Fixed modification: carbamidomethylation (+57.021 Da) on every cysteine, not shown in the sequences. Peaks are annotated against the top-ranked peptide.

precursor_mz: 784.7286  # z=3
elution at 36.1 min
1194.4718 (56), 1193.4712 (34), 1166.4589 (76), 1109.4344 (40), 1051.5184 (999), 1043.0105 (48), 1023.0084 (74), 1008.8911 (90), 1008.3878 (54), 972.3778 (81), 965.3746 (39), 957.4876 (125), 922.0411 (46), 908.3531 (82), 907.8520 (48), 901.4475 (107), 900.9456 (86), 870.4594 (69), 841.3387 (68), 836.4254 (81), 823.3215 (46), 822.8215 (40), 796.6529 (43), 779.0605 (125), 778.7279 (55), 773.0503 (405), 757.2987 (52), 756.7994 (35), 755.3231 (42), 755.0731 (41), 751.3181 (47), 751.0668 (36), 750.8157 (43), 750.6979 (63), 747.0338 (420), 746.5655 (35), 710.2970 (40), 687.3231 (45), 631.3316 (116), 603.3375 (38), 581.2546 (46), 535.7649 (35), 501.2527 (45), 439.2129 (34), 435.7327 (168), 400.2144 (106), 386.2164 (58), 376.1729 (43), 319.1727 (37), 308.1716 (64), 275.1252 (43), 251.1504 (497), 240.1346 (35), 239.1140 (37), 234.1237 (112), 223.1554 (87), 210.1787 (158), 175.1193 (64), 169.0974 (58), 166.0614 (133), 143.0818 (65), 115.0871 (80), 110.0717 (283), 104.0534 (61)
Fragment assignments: 175.1193: y_1+ | 836.4254: y_15++ | 900.9456: y_16++ | 957.4876: y_17++ | 1023.0084: y_18++ | 1051.5184: y_19++ | 747.0338: y_20+++ | 251.1504: b_2+ | 308.1716: b_3+ | 439.2129: b_4+ | 1043.0105: y_19-NH3++ | 223.1554: a_2+ | 778.7279: precursor-H2O+++ | 779.0605: precursor-NH3+++ | 104.0534: imm. M | 110.0717: imm. H | 901.4475: y_16++ isotope
Plausible peptides:
* LHGMLEFLRPSSSNHSVGPMR, probability 90%
Modifications: none
Monoisotopic mass: 2351.1627 Da
Mass error: +0.5 ppm
Share of listed intensity explained: 50%
Taxon: Homo sapiens
Observed mass: 2351.164 Da
Order taken from the database: F7-M20

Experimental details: In terms of species, the sample is from Homo sapiens. The sample: strain: U2OS; material: cells; method: Q Exactive HF; fraction: F6. Digestion enzyme: trypsin. Fragmented using HCD.